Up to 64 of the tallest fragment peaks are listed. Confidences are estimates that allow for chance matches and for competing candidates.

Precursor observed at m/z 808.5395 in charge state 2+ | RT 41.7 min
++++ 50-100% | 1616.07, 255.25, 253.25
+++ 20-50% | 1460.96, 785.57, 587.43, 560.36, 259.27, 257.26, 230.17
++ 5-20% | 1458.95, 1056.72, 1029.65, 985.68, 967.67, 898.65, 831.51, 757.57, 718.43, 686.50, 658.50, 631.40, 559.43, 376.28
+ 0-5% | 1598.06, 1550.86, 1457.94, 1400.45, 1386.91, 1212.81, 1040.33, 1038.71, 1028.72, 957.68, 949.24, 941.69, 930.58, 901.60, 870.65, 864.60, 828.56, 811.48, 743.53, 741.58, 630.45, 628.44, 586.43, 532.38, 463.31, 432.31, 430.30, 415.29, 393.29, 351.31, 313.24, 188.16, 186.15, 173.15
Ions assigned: 1616.07 is precursor, 230.17 is cleaved tag, 587.43 is b(1), 560.36 is y(3), 785.57 is b(3), 686.50 is b(2), 985.68 is b(5), 898.65 is b(4), 1056.72 is b(6), 718.43 is y(5), 631.40 is y(4), 376.28 is y(1), 1029.65 is y(8), 831.51 is y(6), 559.43 is a(1), 757.57 is a(3), 967.67 is b(5)-18, 658.50 is a(2), 930.58 is y(7), 1028.72 is a(6), 1038.71 is b(6)-18, 870.65 is a(4), 463.31 is y(2), 957.68 is a(5)
Suggested sequence: [TMT6plex]-K[TMT6plex]VVISAPSK[TMT6plex] (prob. 0.99)
Modifications: a TMT 6/10/11-plex tag on the N-terminus, a TMT 6/10/11-plex tag on K1 and a TMT 6/10/11-plex tag on K9
Elemental formula: C66[13C]12H137N14[15N]3O18
Monoisotopic mass: 1615.0641 Da
Precursor error: +0.2 ppm
Explained intensity: 56%
Cleavages seen: 8 of 8
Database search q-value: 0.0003
Order taken from the database: none

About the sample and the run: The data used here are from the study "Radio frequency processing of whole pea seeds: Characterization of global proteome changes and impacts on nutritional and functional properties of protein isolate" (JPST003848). Origin (species): Lathyrus oleraceus subsp. oleraceus. The sample: material: seed protein isolate. Peptides were generated by digestion with trypsin. Note that the instrument was Q Exactive.